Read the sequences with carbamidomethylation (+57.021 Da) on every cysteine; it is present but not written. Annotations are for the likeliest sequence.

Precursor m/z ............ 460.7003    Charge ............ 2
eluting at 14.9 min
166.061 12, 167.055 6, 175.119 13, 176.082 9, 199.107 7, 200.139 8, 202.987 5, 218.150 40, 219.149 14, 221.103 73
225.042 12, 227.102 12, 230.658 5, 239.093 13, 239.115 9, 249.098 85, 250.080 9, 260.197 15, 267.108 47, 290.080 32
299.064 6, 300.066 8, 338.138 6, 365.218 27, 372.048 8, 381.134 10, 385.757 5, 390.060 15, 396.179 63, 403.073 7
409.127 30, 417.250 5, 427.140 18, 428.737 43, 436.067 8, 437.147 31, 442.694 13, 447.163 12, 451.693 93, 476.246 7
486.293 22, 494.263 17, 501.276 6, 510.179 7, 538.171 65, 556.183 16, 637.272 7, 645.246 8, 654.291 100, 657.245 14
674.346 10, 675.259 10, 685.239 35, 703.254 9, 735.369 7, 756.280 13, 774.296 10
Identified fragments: 218.15 is y2+; 365.22 is y3+; 494.26 is y4+; 654.29 is y5+; 396.18 is y6++; 267.11 is b2+; 427.14 is b3+; 556.18 is b4+; 703.25 is b5+; 774.30 is b6+; 200.14 is y2-H2O+; 476.25 is y4-H2O+; 637.27 is y5-NH3+; 249.10 is b2-H2O+; 409.13 is b3-H2O+; 538.17 is b4-H2O+; 685.24 is b5-H2O+; 756.28 is b6-H2O+; 239.12 is a2+; 675.26 is a5+; 451.69 is precursor-H2O++; 290.08 is int(CE); 437.15 is int(CEF)
ID: EHCEFAK
Est. probability: 99%
Mods: only the fixed ones; Molecular formula: C39H57N11O13S; Calculated monoisotopic mass: 919.3858 Da; Precursor error: +0.3 ppm; Explained intensity: 64%; Backbone bonds with an ion: 6 of 6; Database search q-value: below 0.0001; Protein: citrate synthase (unknown stereospecificity) (gltA, O66541); Position in protein: 165-171; Organism: Aquifex aeolicus; Observed mass: 919.386 Da

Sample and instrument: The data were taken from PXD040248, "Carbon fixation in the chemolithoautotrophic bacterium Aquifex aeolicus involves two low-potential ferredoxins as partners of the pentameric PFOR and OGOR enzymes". Sample organism: Aquifex aeolicus. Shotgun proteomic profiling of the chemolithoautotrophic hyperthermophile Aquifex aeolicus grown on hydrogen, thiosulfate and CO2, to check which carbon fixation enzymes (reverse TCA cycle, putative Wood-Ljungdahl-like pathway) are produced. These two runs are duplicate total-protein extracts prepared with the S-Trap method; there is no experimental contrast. Cells lysed, total soluble and membrane proteins solubilised in 5% SDS, trypsin digested on S-Trap micro columns; nano-LC C18 (EASY-spray) on Q Exactive Plus, top-10 data-dependent acquisition, Proteome Discoverer/Sequest search. The sample: strain: VF5; material: cells; medium: SME mineral medium with thiosulfate under H2/CO2; time: late exponential phase; extract: total protein extract (5% SDS), S-Trap digestion. The proteins were cleaved with trypsin. Fragmentation used: HCD.